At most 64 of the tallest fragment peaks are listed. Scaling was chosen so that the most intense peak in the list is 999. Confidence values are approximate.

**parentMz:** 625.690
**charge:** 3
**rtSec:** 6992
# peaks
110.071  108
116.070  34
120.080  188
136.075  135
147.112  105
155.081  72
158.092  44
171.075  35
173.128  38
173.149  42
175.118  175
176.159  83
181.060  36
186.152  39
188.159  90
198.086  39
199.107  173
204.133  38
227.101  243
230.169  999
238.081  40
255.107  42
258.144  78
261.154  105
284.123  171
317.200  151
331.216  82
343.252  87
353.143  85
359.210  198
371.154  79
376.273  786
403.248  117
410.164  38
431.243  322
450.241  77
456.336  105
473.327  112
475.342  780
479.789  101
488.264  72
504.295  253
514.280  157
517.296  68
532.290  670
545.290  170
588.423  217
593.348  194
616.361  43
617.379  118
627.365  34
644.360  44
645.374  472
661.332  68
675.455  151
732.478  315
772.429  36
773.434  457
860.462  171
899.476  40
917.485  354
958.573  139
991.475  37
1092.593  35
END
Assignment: [+229.1629]-SNTIQSGPEGSLVK[+229.1629] (prob. 0.99)
PTMs: a TMT 6/10/11-plex tag on the N-terminus and a TMT 6/10/11-plex tag on K14
Theoretical neutral mass: 1874.0515 Da
Intensity explained: 72%
Bonds covered: 12 of 13
From protein: Volume-regulated anion channel subunit LRRC8C (Lrrc8c, Q498T9)
Position in protein: 196-209
Protein's organism: Rattus norvegicus
Neutral mass: 1874.048 Da
Stretches of unproven order: P8-E9
Peak assignments:
  376.273 y1
  475.342 y2
  588.423 y3
  675.455 y4
  732.478 y5
  958.573 y7
  479.789 y7++
  317.200 b1
  431.243 b2
  532.290 b3
  645.374 b4
  773.434 b5
  860.462 b6
  917.485 b7
  514.280 b3-H2O
  627.365 b4-H2O
  899.476 b7-H2O
  403.248 a2
  504.295 a3
  617.379 a4
  155.081 internal GP
  199.107 internal PE-CO
  227.101 internal PE
  258.144 internal GSL
  284.123 internal GPE
  371.154 internal SGPE
  230.169 tag ion

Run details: The study's record names Mus musculus and Rattus norvegicus. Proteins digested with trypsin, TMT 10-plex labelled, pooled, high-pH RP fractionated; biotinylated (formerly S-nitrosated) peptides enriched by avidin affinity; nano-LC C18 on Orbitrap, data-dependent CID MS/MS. Digestion of the proteins employed trypsin. Analysis was carried out on Q Exactive HF.